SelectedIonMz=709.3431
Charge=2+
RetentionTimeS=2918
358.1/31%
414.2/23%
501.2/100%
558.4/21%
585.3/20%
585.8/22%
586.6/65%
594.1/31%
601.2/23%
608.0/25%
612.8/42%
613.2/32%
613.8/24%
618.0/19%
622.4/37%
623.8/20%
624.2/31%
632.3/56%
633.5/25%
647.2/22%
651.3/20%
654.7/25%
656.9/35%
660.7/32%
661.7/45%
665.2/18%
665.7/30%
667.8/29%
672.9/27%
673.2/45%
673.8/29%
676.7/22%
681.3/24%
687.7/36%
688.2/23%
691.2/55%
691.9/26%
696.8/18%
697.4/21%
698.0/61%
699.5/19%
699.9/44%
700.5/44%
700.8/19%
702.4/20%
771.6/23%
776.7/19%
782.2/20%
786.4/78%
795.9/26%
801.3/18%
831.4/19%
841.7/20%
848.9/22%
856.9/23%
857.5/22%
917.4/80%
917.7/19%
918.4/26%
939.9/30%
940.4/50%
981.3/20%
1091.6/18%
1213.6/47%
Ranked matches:
#1 ITGTNAEVMPAQW (confidence 90%)
Modified residues: none; Elemental formula: C62H96N16O20S; Precursor error: +0.6 ppm; Matched intensity: 22%; Backbone bonds with an ion: 4 of 12; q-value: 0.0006; Neutral mass: 1416.672 Da
Peak assignments:
mz,ion
501.2,y4
558.4,b6
632.3,y5
633.5,y5 M+1
700.5,parent-H2O++
786.4,b8
917.4,b9
1213.6,b12

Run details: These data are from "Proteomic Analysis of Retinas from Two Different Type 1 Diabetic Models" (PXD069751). The sample was prepared from Mus musculus. Recorded for this sample: material: retina. Proteins were proteolysed with trypsin. Instrument: Orbitrap Eclipse (fragmentation by CID). Fragment masses are of low resolution, good to about 0.5 m/z.